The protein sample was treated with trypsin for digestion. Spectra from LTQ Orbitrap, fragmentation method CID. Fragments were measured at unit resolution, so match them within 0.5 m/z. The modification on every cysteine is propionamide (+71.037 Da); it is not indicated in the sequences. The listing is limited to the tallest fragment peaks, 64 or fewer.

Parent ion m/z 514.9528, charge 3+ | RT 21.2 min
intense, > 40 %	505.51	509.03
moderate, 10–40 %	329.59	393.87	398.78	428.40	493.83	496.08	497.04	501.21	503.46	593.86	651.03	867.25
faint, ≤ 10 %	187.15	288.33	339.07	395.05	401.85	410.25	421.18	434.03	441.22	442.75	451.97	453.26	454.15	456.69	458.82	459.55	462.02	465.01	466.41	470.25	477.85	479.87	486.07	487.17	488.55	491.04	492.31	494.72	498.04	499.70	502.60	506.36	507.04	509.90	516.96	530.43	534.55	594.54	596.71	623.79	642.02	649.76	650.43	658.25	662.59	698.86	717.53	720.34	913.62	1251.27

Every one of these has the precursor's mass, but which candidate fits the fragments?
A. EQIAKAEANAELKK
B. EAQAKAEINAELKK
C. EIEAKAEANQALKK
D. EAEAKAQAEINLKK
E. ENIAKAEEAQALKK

Answer E: ENIAKAEEAQALKK.

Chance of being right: 99%
Peak identities: 410.25 (b4-H2O), 458.82 (y8²⁺), 509.03 (prec-H2O³⁺), 593.86 (y11²⁺), 650.43 (y12²⁺)